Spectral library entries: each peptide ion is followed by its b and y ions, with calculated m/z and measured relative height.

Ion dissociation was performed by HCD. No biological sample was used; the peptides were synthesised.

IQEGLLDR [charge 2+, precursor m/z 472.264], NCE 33
'175.12','34' [y1]
'242.15','21' [b2]
'290.15','7' [y2]
'371.19','4' [b3]
'403.23','15' [y3]
'415.72','2' [y7^2+]
'516.31','4' [y4]
'573.34','41' [y5]
'702.38','100' [y6]
'830.44','13' [y7]

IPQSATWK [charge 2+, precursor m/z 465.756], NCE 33
'147.11','26' [y1]
'211.14','4' [b2]
'333.19','13' [y2]
'339.20','1' [b3]
'409.21','100' [y7^2+]
'434.24','9' [y3]
'505.28','6' [y4]
'592.31','40' [y5]
'720.37','29' [y6]
'817.42','29' [y7]

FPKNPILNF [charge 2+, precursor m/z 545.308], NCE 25
'166.09','36' [y1]
'244.14','2' [b4^2+]
'245.13','3' [b2]
'280.13','52' [y2]
'292.66','5' [b5^2+]
'349.21','6' [b6^2+]
'373.22','4' [b3]
'393.21','15' [y3]
'462.77','24' [b8^2+]
'471.77','31' [y8^2+]
'487.27','11' [b4]
'584.32','3' [b5]
'603.35','5' [y5]
'697.40','42' [b6]
'717.39','2' [y6]
'810.49','100' [b7]
'845.49','11' [y7]
'924.53','26' [b8]
'942.54','10' [y8]

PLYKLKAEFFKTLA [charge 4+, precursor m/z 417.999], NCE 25
'203.14','10' [y2]
'211.14','63' [b2]
'290.18','9' [y5^2+]
'304.19','6' [y3]
'364.21','14' [b9^3+]
'372.24','23' [b6^2+]
'374.21','16' [b3]
'407.76','4' [b7^2+]
'413.24','4' [b10^3+]
'432.28','100' [y4]
'455.94','6' [b11^3+]
'472.28','54' [b8^2+]
'486.95','5' [y12^3+]
'489.62','66' [b12^3+]
'502.30','17' [b4]
'524.64','10' [y13^3+]
'527.31','96' [b13^3+]
'527.80','5' [y9^2+]
'545.82','59' [b9^2+]
'579.35','46' [y5]
'584.34','4' [y10^2+]
'615.39','12' [b5]
'619.35','31' [b10^2+]
'648.39','7' [y11^2+]
'683.40','83' [b11^2+]
'726.42','10' [y6]
'733.92','41' [b12^2+]
'743.48','4' [b6]
'1090.63','5' [b9]
'1237.70','14' [b10]

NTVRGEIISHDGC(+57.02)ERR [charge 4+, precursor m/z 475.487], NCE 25
'166.11','4' [y2^2+]
'175.12','3' [y1]
'216.10','10' [b2]
'310.47','6' [y7^3+]
'329.17','3' [b6^2+]
'331.22','2' [y2]
'339.16','16' [y5^2+]
'339.48','12' [y8^3+]
'377.18','11' [y9^3+]
'385.71','3' [b7^2+]
'396.67','7' [y6^2+]
'414.87','9' [y10^3+]
'427.22','2' [b12^3+]
'442.25','2' [b8^2+]
'465.20','24' [y7^2+]
'485.77','2' [b9^2+]
'508.72','100' [y8^2+]
'528.93','8' [y13^3+]
'561.95','88' [y14^3+]
'565.26','40' [y9^2+]
'575.61','1' [b15^3+]
'595.63','51' [y15^3+]
'611.81','4' [b11^2+]
'621.80','8' [y10^2+]
'657.33','17' [b6]
'677.31','2' [y5]
'714.84','1' [y12^2+]
'770.42','27' [b7]
'784.86','2' [b14^2+]
'883.50','3' [b8]
'970.53','2' [b9]

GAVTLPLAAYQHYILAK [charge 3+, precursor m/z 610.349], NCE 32
'129.07','3' [b2]
'147.11','13' [y1]
'218.15','13' [y2]
'228.13','15' [b3]
'329.18','12' [b4]
'331.23','15' [y3]
'444.32','4' [y4]
'518.28','3' [y8^2+]
'589.32','20' [y10^2+]
'645.86','14' [y11^2+]
'694.39','100' [y12^2+]
'744.44','5' [y6]
'750.93','5' [y13^2+]
'801.46','5' [y14^2+]
'872.50','5' [y7]
'1035.56','14' [y8]
'1106.60','26' [y9]
'1177.64','25' [y10]
'1387.77','6' [y12]